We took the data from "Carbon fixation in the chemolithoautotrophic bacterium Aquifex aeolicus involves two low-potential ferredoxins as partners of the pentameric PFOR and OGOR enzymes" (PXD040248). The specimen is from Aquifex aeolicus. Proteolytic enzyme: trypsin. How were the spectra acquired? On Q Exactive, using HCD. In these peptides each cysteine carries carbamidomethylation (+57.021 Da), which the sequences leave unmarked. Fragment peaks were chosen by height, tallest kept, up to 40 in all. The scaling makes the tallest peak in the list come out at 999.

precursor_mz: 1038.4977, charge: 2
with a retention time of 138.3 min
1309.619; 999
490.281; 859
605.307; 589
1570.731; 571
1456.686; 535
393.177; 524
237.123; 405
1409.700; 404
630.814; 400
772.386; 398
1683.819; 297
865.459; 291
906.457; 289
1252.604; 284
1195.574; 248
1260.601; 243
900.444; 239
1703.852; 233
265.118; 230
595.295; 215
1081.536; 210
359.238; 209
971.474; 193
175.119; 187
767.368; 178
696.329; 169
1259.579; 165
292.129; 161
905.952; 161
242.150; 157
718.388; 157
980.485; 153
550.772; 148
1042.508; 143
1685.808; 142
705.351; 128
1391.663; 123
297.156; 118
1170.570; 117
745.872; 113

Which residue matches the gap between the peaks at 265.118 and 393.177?
Taking the difference yields 128.059, in agreement with glutamine (Q), residue mass 128.059.

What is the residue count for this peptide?
Peptide length = 18 residues.

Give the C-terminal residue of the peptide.
Arginine, symbol R.

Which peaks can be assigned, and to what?
175.119: y1 +R
359.238: y3 +LA
490.281: y4 +M
605.307: y5 +N(deam)
718.388: y6 +L
865.459: y7 +F
980.485: y8 +D
1081.536: y9 +T
1195.574: y10 +N
1252.604: y11 +G
1309.619: y12 +G
1456.686: y13 +F
1570.731: y14 +N
1683.819: y15 +L
265.118: b2 +TY
393.177: b3 +Q
767.368: b6 +LNF
237.123: a2
242.150: internal QL
292.129: internal YQ

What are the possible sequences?
TYQLNFGGNTDFLN(deam)MLAR (very high, 99%)

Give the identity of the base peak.
Identity of m/z 1309.619: y12 - the last 12 residues (GGNTDFLNMLAR), charge 1+.

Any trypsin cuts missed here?
Missed cleavages: none.

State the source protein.
Myo-inositol-1-phosphate synthase GAPDH-like domain-containing protein (aq_1763, O67641), residues 218 to 235.

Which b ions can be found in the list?
b2, b3 and b6.